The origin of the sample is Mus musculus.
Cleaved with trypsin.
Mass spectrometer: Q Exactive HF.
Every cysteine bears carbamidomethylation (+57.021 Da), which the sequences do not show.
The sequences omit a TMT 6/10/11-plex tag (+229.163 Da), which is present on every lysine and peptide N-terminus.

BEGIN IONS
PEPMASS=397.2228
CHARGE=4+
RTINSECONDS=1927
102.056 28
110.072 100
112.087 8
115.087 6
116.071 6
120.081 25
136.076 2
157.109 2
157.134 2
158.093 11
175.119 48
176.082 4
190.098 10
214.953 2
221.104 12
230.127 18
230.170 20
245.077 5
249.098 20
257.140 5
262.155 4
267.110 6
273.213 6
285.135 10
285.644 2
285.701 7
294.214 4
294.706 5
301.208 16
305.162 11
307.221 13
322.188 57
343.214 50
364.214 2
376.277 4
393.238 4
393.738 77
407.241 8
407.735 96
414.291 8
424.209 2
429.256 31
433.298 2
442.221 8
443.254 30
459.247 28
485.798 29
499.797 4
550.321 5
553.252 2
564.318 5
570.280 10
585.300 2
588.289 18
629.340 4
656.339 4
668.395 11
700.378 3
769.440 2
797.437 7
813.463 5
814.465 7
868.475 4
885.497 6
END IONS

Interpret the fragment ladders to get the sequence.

Converting the precursor at m/z 397.2228 (4+) to neutral mass gives 1584.862 Da.

The y series goes from the C-terminus, and its starting value is water plus a proton (19.018):
y1 175.119: +156.101 = R
y2 322.188: +147.069 = F
y3 459.247: +137.059 = H
y4 588.289: +129.042 = E
What remains between the final y ion and the whole peptide (MH+)? 997.58 = a gap, left open

b ions read from the N-terminal end; the starting point is a proton (1.007):
b1 301.208: +300.201 = A with the terminal +229.16
b2 414.291: +113.083 = L/I
b? 814.465: +400.174 = a gap, left open
b? 885.497: +71.032 = A

b 885.497 plus y 588.289 differs from the neutral mass plus two protons by 113.09 = L/I

Sequence with mass gaps: AL{400.174}ALEHFR. L stands for leucine or isoleucine, which have the same mass.

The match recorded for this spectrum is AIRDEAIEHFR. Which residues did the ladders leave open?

400.174 = RDE (calculated 400.171)
Total: 1584.858 Da calculated, 1584.862 Da from the precursor.

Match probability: 99%
What each peak is:
175.119,y1 +R
322.188,y2 +F
459.247,y3 +H
230.127,y3^2
588.289,y4 +E
301.208,b1 +A
414.291,b2 +I
285.701,b3^2 +R
343.214,b4^2 +D
814.465,b5 +E
407.735,b5^2
885.497,b6 +A
443.254,b6^2
499.797,b7^2 +I
564.318,b8^2 +E
157.109,y1-18
158.093,y1-17
305.162,y2-17
442.221,y3-17
570.280,y4-18
285.644,y4-18^2
668.395,b4-17
797.437,b5-17
868.475,b6-17
273.213,a1
245.077,internal-DE
249.098,internal-EH-18
257.140,internal-HF-28
267.110,internal-EH
285.135,internal-HF
102.056,imm. E
110.072,imm. H
112.087,imm. R-17
120.081,imm. F
230.170,intact tag